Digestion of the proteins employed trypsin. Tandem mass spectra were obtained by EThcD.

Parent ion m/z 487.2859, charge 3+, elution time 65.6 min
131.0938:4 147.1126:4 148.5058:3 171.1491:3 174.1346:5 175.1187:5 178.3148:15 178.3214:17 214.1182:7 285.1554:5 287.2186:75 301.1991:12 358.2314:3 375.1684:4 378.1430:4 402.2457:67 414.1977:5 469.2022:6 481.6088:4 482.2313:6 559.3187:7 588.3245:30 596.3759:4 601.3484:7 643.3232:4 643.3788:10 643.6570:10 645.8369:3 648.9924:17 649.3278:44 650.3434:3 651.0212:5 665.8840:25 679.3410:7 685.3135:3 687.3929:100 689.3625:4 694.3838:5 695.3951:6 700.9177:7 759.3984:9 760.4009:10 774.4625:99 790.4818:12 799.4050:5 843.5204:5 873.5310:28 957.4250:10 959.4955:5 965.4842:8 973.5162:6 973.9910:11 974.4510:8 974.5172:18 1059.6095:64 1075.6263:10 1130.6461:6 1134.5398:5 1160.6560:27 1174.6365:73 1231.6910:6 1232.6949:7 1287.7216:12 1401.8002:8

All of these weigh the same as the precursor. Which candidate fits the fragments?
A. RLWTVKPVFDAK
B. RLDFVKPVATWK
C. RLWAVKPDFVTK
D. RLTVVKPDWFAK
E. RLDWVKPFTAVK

Chosen: E (RLDWVKPFTAVK).

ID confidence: 99%
What each peak is:
mz,ion
131.0938,z1
147.1126,y1
174.1346,c1
287.2186,c2
301.1991,z3
402.2457,c3
481.6088,p-NH3+++
588.3245,c4
665.8840,c11++
687.3929,c5
774.4625,z7
790.4818,y7
873.5310,z8
1059.6095,c8
1075.6263,y9
1160.6560,c9
1174.6365,z10
1231.6910,c10
1232.6949,c10 isotope
1287.7216,z11